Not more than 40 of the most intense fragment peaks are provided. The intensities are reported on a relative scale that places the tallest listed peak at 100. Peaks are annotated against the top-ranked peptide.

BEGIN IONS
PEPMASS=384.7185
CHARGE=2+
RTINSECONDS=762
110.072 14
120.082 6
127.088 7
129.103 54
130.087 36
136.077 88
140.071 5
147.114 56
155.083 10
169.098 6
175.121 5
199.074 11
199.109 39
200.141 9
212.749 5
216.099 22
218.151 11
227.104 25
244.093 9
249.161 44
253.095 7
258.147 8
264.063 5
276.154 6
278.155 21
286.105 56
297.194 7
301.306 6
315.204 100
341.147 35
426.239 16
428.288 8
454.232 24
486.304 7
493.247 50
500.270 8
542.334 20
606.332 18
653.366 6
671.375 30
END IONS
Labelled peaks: [(147.114, "y1 +K"), (218.151, "y2 +A"), (315.204, "y3 +P"), (428.288, "y4 +I"), (542.334, "y5 +N"), (671.375, "y6 +E"), (227.104, "b2 +PE"), (341.147, "b3 +N"), (454.232, "b4 +I"), (129.103, "y1-18"), (130.087, "y1-17"), (200.141, "y2-18"), (297.194, "y3-18"), (653.366, "y6-18"), (199.109, "a2"), (426.239, "a4"), (169.098, "internal PA"), (216.099, "internal EN-28"), (244.093, "internal EN")]
Assignment: PENIPAK
Match confidence: very strong
Modified residues: none
Molecular formula: C34H57N9O11
Theoretical neutral mass: 767.4178 Da
Error: +6.1 ppm
Matched intensity: 57%
Backbone bonds with an ion: 6 of 6
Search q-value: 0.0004
Organism: Homo sapiens
Specificity: one end was not made by the enzyme
Stretches of unproven order: none

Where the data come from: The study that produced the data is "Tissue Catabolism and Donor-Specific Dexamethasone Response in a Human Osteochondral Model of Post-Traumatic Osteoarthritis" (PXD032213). Taxon: Homo sapiens. Sample details: material: explant culture medium; clinical group: normal (Collins grade 0-1); treatment: no treatment; time: pooled medium days 3-21; medium: low-glucose phenol red-free DMEM. The enzyme used for digestion was trypsin. Measured on Q Exactive HF-X (HCD).